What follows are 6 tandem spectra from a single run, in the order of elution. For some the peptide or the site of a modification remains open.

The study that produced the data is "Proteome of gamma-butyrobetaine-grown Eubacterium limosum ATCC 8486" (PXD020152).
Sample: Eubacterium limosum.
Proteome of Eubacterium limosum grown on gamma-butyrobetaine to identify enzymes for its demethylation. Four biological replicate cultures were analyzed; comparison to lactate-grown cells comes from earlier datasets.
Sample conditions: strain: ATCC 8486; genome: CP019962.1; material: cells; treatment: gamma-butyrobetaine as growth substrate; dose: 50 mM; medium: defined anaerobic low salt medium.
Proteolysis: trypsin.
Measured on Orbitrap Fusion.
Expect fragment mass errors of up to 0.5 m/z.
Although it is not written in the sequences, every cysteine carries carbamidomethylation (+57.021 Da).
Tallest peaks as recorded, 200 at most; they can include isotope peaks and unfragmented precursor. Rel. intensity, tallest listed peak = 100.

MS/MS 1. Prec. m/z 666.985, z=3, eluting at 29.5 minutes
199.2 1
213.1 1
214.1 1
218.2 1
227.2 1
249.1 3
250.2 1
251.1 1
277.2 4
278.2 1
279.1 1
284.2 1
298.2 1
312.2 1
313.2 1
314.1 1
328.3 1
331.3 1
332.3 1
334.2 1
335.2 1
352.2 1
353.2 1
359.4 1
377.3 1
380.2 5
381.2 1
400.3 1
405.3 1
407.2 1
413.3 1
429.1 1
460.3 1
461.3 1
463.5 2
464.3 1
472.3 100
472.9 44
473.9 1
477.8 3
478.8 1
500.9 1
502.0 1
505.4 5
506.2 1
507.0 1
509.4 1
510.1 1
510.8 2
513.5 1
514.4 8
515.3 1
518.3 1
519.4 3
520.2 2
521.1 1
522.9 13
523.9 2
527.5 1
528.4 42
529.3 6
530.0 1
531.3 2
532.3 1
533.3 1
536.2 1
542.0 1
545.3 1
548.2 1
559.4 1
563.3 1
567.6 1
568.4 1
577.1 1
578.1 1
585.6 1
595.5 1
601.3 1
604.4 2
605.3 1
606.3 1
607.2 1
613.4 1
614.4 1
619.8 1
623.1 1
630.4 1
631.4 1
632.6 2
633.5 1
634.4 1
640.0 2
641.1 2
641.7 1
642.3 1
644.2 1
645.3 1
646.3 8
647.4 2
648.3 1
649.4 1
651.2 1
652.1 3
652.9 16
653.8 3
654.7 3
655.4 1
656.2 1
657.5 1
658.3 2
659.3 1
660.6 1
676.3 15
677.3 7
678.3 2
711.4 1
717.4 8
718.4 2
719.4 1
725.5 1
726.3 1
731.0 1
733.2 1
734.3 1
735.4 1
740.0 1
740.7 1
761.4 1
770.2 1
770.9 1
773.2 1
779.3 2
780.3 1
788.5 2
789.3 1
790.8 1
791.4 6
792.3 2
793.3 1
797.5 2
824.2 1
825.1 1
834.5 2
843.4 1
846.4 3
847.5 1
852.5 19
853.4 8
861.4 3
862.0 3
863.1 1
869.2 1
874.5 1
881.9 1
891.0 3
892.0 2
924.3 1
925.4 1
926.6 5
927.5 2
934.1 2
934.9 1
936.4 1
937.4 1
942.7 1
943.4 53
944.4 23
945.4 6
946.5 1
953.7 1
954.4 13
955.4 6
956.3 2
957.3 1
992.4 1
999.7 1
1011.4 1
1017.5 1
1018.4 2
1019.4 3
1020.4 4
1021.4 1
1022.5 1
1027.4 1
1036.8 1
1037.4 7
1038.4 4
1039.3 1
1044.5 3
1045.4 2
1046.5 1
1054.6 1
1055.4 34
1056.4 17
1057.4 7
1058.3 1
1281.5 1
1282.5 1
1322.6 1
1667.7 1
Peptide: IYGADGVDYTPEADAEIAK selected as M+1, 99%
Explained intensity: 65%; Backbone bonds with an ion: 10 of 18; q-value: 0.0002
Annotated peaks: {"472.3": "y9^2", "943.4": "y9", "528.4": "b10^2", "1055.4": "b10", "944.4": "y9 iso1", "852.5": "y17-H2O^2", "1056.4": "b10 iso1", "652.9": "y12-H2O^2", "676.3": "b7", "954.4": "b9", "522.9": "y10^2", "646.3": "y6", "717.4": "y7", "1037.4": "b10-H2O", "677.3": "b7 iso1", "955.4": "b9 iso1", "791.4": "b8", "277.2": "b2", "1038.4": "b10-H2O iso1", "891.0": "b17^2", "249.1": "a2", "846.4": "y8", "477.8": "b9^2", "519.4": "b10-H2O^2", "861.4": "y17^2", "1044.5": "y10", "718.4": "y7 iso1", "792.3": "b8 iso1", "658.3": "b7-H2O", "647.4": "y6 iso1", "531.3": "y5", "1045.4": "y10 iso1", "847.5": "y8 iso1", "532.3": "y5 iso1", "659.3": "b7-H2O iso1"}

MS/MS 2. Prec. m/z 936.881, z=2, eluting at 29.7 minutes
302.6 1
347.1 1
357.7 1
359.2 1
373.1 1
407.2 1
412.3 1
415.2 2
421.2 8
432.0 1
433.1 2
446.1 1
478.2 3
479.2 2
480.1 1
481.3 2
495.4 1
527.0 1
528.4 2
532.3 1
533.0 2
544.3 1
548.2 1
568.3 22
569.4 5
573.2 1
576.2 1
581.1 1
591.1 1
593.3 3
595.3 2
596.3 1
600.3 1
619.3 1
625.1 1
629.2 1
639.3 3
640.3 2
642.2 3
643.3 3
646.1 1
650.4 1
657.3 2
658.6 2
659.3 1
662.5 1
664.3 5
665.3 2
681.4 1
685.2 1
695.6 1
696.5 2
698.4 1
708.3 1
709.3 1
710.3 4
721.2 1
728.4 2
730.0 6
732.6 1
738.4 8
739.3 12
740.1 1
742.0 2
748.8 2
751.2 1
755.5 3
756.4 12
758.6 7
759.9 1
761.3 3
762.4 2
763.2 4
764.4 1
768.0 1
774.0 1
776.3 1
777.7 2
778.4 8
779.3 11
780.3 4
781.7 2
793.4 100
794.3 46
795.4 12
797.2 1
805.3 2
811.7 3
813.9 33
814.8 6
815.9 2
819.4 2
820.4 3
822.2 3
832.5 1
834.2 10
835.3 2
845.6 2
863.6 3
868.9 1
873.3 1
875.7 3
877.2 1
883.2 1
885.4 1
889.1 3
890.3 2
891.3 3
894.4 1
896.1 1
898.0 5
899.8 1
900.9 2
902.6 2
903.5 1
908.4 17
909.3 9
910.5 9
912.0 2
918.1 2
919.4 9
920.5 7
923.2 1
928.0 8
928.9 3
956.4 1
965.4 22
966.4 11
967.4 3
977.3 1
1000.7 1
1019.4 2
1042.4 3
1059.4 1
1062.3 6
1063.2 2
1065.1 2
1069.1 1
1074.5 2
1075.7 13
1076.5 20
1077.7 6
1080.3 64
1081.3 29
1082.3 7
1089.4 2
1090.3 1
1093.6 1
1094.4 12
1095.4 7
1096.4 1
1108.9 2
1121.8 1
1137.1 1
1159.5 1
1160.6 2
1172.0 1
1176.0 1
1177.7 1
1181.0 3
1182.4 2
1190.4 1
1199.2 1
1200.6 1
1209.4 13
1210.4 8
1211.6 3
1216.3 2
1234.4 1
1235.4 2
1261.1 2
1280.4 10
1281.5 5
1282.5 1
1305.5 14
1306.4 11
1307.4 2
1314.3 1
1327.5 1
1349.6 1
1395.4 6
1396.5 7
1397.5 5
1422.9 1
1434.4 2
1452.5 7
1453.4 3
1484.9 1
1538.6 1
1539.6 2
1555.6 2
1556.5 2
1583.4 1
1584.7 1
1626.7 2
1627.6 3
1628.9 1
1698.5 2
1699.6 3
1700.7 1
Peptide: FVACN(+0.98)ADEGDPGAFMDR, 99%
Explained intensity: 57%; Backbone bonds with an ion: 11 of 16; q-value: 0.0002; Source protein: NADH dehydrogenase (B2M23_11930, A0AAC9QUJ7); Protein positions: 192-208
Annotated peaks: {"793.4": "y7", "1080.3": "b10", "794.3": "y7 iso1", "813.9": "y15^2", "1081.3": "b10 iso1", "965.4": "y9 or b9", "568.3": "y4", "1076.5": "y10-H2O", "908.4": "y8 or b8", "1305.5": "b13", "1209.4": "y11", "1094.4": "y10", "779.3": "b7", "1306.4": "b13 iso1", "1280.4": "y12", "1210.4": "y11 iso1", "421.2": "y3", "778.4": "y14^2", "1095.4": "y10 iso1", "1452.5": "b14", "1395.4": "y13", "1062.3": "b10-H2O", "1077.7": "y10-H2O iso1", "1281.5": "y12 iso1", "664.3": "b6", "569.4": "y4 iso1", "780.3": "b7 iso1", "761.3": "b7-H2O", "639.3": "y5", "1453.4": "b14 iso1", "593.3": "b5", "478.2": "b4", "1698.5": "b16", "1626.7": "y15", "665.3": "b6 iso1", "1063.2": "b10-H2O iso1"}

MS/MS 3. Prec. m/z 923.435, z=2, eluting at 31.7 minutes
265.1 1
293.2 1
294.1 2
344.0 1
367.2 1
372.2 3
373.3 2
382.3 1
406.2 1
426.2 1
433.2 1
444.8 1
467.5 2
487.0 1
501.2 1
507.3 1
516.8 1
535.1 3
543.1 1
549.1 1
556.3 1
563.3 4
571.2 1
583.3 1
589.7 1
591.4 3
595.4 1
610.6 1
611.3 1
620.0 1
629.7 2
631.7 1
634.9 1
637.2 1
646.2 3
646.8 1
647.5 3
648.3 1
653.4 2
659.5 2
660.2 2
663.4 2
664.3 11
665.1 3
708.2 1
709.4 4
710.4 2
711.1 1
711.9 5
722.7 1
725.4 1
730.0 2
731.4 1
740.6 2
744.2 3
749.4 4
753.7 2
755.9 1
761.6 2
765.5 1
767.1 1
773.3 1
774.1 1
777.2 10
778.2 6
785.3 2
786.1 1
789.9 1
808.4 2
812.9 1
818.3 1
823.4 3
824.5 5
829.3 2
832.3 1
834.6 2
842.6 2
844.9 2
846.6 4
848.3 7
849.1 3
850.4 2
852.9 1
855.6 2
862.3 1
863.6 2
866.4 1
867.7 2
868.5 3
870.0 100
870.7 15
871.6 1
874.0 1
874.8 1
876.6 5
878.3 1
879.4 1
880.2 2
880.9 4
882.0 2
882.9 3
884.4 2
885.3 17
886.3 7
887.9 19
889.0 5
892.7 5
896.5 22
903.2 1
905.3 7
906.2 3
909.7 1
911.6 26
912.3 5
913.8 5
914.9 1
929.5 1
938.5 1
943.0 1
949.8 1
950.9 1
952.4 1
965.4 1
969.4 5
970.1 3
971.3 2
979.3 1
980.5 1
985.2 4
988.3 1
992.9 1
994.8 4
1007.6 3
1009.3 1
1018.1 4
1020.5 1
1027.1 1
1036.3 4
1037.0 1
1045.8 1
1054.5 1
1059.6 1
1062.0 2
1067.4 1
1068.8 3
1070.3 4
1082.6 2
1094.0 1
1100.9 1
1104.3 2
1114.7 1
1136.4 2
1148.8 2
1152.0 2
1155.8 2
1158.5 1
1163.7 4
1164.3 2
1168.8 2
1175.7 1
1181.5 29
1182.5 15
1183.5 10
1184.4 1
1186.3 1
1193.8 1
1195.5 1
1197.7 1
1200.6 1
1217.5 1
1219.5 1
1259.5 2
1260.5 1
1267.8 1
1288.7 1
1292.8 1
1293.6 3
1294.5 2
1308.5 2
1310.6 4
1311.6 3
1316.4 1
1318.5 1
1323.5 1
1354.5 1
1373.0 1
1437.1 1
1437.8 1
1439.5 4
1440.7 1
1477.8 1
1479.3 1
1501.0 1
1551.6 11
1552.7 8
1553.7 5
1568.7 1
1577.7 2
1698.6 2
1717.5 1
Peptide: YELEEPDFLGDKDFK selected as M+1, 99%
Explained intensity: 19%; Backbone bonds with an ion: 7 of 14; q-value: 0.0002
Annotated peaks: {"1181.5": "y10", "1182.5": "y10 iso1", "664.3": "b5", "1551.6": "b13", "777.2": "y13^2", "848.3": "a7", "969.4": "y8", "1439.5": "y12", "1310.6": "y11", "709.4": "y6", "535.1": "b4", "665.1": "b5 iso1", "1293.6": "y11-NH3", "646.2": "b5-H2O", "591.4": "y10^2", "1311.6": "y11 iso1", "1136.4": "b9", "710.4": "y6 iso1", "1294.5": "y11-NH3 iso1", "1440.7": "y12 iso1"}

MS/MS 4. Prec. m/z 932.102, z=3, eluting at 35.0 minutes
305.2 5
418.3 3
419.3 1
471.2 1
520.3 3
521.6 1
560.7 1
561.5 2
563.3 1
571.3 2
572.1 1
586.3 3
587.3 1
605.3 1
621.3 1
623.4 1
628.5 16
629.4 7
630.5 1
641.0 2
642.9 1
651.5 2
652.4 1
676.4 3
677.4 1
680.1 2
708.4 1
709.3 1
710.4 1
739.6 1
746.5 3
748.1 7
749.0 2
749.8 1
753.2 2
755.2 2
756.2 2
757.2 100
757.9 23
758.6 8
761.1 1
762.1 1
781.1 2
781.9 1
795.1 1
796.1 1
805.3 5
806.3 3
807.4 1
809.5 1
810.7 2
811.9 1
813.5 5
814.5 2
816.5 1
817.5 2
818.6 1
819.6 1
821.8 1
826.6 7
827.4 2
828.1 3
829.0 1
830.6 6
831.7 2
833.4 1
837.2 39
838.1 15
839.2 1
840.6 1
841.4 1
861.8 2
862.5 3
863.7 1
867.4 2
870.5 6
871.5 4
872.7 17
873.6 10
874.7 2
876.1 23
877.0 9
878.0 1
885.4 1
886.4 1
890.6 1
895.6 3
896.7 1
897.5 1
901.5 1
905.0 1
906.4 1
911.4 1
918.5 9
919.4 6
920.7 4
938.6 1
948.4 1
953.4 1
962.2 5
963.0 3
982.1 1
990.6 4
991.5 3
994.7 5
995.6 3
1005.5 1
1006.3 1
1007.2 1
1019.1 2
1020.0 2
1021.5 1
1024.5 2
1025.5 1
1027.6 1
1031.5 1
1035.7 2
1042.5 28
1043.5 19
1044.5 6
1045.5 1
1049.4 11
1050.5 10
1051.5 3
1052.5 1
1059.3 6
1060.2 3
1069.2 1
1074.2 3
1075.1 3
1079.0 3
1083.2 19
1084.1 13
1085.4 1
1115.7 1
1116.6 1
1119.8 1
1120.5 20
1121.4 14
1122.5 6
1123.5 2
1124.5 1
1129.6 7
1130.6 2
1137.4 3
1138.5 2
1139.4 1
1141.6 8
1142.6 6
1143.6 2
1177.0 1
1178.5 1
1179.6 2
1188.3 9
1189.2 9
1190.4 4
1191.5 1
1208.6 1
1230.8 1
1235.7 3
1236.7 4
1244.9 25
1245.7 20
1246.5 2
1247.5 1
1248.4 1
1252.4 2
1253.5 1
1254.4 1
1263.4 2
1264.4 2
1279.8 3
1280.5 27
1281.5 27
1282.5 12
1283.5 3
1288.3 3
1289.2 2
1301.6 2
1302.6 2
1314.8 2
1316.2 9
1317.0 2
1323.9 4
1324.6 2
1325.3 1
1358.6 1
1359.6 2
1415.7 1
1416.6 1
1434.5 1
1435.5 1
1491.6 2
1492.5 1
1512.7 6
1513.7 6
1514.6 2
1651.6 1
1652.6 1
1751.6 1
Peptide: DYHFIELMACPGGCVN(+0.98)GGGQPIISAK selected as M+2, 90%
Explained intensity: 51%; Backbone bonds with an ion: 16 of 25
Annotated peaks: {"757.2": "y16^2", "837.2": "y17^2", "1042.5": "y11", "1280.5": "b10", "1244.9": "b23^2", "876.1": "b15^2", "1120.5": "b9", "1043.5": "y11 iso1", "1083.2": "b20^2", "872.7": "y18^2", "628.5": "y6", "1121.4": "b9 iso1", "1049.4": "b8", "918.5": "b7", "1189.2": "y23^2", "1188.3": "b22^2", "1141.6": "y12", "629.4": "y6 iso1", "1512.7": "y16", "919.4": "b7 iso1", "1142.6": "y12 iso1", "870.5": "y9", "1513.7": "y16 iso1", "805.3": "b6", "813.5": "y8", "305.2": "y3", "990.6": "b18^2", "418.3": "y4", "746.5": "b13^2", "806.3": "b6 iso1", "676.4": "b5", "1019.1": "b19^2", "814.5": "y8 iso1", "677.4": "b5 iso1", "419.3": "y4 iso1"}

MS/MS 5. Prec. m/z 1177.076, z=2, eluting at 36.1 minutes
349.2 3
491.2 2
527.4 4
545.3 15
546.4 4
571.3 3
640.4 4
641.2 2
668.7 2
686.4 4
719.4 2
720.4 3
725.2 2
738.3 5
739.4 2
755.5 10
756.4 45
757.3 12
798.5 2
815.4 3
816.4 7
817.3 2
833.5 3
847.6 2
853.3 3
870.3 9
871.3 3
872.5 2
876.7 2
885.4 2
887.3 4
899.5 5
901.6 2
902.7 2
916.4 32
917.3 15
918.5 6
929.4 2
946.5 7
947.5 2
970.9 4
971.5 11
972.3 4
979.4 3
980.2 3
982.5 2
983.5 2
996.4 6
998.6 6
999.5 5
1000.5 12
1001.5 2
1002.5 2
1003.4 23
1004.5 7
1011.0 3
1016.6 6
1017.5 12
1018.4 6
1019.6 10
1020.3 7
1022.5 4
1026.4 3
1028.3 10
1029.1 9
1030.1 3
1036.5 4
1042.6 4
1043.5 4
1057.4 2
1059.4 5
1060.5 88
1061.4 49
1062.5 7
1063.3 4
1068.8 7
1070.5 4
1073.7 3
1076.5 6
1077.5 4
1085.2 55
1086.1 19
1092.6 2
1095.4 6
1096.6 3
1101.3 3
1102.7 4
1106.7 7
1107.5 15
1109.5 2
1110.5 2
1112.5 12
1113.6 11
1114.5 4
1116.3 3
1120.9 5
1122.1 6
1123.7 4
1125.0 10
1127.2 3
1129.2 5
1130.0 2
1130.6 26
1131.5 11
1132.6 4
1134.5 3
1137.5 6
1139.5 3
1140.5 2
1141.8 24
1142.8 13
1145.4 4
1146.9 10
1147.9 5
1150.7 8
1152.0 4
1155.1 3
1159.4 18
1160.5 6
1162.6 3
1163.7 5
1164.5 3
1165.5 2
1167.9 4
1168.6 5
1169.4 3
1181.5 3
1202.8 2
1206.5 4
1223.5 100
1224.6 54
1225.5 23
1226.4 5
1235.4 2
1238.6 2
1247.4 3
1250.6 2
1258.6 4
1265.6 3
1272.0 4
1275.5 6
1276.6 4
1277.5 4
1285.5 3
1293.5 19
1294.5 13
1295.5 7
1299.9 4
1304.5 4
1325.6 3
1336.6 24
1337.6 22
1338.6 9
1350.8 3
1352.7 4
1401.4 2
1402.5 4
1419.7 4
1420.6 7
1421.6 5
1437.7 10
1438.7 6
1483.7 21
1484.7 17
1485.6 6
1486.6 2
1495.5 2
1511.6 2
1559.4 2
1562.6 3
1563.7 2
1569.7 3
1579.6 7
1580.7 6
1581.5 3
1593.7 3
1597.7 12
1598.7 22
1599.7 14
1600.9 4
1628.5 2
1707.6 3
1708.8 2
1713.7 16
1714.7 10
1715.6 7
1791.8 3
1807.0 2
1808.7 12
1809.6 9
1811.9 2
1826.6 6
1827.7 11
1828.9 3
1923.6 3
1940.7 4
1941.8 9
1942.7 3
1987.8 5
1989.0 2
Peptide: LAINN(+0.98)LDDFIYGSCPNPVTTK, 65%; else LAIN(+0.98)NLDDFIYGSCPNPVTTK, 30%
Annotated peaks for the first candidate: {"1223.5": "y11", "1060.5": "y10", "1085.2": "y19^2", "1224.6": "y11 iso1", "1061.4": "y10 iso1", "756.4": "y7", "916.4": "y8", "1130.6": "b10", "1336.6": "y12", "1003.4": "y9", "1598.7": "y14", "1337.6": "y12 iso1", "1483.7": "y13", "1293.5": "b11", "1484.7": "y13 iso1", "1713.7": "y15", "917.3": "y8 iso1", "545.3": "y5", "1599.7": "y14 iso1", "1294.5": "b11 iso1", "1597.7": "b14", "1112.5": "b10-H2O", "757.3": "y7 iso1", "1017.5": "b9", "1000.5": "b9-NH3", "1808.7": "b16", "1131.5": "b10 iso1", "971.5": "y17^2", "1028.3": "y18^2", "1019.6": "y18-H2O^2", "1437.7": "b13", "1714.7": "y15 iso1", "755.5": "b7", "870.3": "b8", "1809.6": "b16 iso1", "1941.8": "y17", "1420.6": "b13-NH3", "1004.5": "y9 iso1", "1438.7": "b13 iso1", "1018.4": "b9 iso1", "1275.5": "b11-H2O", "1987.8": "b18-NH3", "1421.6": "b13-NH3 iso1", "1206.5": "y11-NH3", "640.4": "b6", "1419.7": "b13-H2O", "546.4": "y5 iso1", "1942.7": "y17 iso1", "871.3": "b8 iso1", "853.3": "b8-NH3", "349.2": "y3", "1791.8": "b16-NH3", "1001.5": "b9-NH3 iso1", "1989.0": "b18-NH3 iso1"}

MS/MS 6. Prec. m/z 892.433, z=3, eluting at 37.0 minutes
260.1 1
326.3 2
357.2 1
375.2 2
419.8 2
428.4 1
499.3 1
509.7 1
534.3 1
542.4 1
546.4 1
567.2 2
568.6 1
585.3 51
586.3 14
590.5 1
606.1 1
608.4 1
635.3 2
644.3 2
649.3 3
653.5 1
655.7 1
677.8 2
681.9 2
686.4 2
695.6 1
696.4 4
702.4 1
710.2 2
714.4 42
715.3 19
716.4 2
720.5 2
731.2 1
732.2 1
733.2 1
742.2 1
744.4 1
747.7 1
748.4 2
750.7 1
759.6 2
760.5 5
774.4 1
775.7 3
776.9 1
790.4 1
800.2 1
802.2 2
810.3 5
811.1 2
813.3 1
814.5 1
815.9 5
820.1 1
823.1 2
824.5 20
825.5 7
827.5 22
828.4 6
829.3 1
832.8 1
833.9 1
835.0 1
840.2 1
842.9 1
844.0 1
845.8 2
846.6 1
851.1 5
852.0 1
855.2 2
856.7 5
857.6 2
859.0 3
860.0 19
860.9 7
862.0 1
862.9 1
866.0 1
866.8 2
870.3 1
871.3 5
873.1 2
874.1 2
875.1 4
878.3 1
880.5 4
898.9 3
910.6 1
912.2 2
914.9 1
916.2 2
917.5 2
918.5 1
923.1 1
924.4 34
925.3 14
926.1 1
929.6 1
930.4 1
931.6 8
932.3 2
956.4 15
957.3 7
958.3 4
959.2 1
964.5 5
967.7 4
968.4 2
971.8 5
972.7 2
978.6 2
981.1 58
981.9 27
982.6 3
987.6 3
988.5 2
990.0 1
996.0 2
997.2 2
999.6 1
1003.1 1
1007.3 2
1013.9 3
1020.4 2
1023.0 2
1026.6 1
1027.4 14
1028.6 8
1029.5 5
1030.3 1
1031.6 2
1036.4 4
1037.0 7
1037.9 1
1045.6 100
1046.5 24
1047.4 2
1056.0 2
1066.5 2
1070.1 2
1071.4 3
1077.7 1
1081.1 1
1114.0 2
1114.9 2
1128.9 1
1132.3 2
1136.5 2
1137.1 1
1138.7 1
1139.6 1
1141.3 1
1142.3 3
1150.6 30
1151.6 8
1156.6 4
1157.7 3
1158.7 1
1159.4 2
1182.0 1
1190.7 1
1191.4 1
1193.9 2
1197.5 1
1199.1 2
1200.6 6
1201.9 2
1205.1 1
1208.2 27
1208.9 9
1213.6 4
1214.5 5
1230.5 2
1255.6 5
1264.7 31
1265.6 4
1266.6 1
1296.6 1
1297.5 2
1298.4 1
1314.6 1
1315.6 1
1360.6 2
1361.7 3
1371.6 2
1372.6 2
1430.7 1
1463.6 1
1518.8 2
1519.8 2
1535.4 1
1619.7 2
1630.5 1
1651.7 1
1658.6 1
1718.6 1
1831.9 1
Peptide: ELEVHDFDEVTGFEAEIEPIDLK selected as M+1, 99%
Explained intensity: 58%; Backbone bonds with an ion: 11 of 22; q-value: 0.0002; Source protein: CRISPR-associated protein Csh1 (B2M23_03885, A0AAC9QSA1); Protein positions: 302-324
Annotated peaks: {"1045.6": "b18^2", "981.1": "b17^2", "585.3": "y5", "714.4": "y6", "924.4": "b16^2", "1264.7": "b22^2", "1150.6": "b20^2", "1208.2": "b21^2 or y21-NH3^2", "827.5": "y7", "824.5": "b14^2", "715.3": "y6 iso1", "860.0": "b15^2", "956.4": "y8", "1027.4": "y9", "586.3": "y5 iso1", "1028.6": "y9 iso1", "957.3": "y8 iso1", "828.4": "y7 iso1", "971.8": "b17-H2O^2", "1255.6": "b22-H2O^2", "1213.6": "b10", "1156.6": "y10", "696.4": "y6-H2O", "1036.4": "b18-H2O^2", "1157.7": "y10 iso1", "1360.6": "y12", "375.2": "y3", "686.4": "b12^2"}